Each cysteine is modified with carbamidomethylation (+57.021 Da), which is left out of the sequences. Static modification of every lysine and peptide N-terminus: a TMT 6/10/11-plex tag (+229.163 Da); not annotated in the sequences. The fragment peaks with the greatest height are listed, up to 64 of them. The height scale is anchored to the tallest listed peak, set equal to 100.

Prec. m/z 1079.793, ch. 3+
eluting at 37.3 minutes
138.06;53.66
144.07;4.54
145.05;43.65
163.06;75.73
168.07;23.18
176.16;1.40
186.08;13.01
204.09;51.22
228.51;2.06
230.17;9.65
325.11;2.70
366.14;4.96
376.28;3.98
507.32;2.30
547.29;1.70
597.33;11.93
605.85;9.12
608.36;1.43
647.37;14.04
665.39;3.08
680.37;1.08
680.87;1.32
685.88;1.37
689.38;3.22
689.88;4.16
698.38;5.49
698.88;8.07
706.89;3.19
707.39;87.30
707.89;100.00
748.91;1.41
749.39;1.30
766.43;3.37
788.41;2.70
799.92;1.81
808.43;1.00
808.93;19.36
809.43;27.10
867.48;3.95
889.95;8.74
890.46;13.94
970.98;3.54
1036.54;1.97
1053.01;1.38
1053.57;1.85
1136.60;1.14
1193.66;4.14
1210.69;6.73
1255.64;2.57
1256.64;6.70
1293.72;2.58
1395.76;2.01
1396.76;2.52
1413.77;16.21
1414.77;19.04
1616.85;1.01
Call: N(+2026.69)TTGTMK (probable, 90%)
Mods: an N-glycan of composition HexNAc2Hex10 on N1
Formula: C121[13C]8H219N13[15N]2O76S
Calculated mass: 3236.3663 Da
Source protein: Probable circularly permuted 1,3-beta-glucanase YJL171C (TOH1, P46992)
Protein's organism: Saccharomyces cerevisiae
Neutral mass: 3236.357 Da
Assigned peaks: y1 at 376.28 | y2 at 507.32 | y3 at 608.36 | y4 at 665.39 | y5 at 766.43 | y6 at 867.48 | ox HexNAc fragment at 138.06 | ox HexNAc fragment at 144.07 | ox HexNAc-2H2O at 168.07 | ox HexNAc-H2O at 186.08 | ox HexNAc at 204.09 | ox HexHexNAc at 366.14 | Y0^2 at 605.85 | Y1^2 at 707.39 | Y2^2 at 808.93 | Y3^2 at 889.95 | Y4^2 at 970.98 | Y0 at 1210.69 | Y1 at 1413.77 | Y2 at 1616.85 | cleaved tag at 230.17 | Y1^2+i at 707.89 | Y2^2+i at 809.43 | Y3^2+i at 890.46 | Y1+i at 1414.77

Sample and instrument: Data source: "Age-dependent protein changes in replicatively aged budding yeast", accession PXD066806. The sample under study is from Saccharomyces cerevisiae. Sample details: strain: BY4743 (diploid); material: isolated nuclei. Proteolytic enzyme: trypsin. The instrument in this experiment was Q Exactive.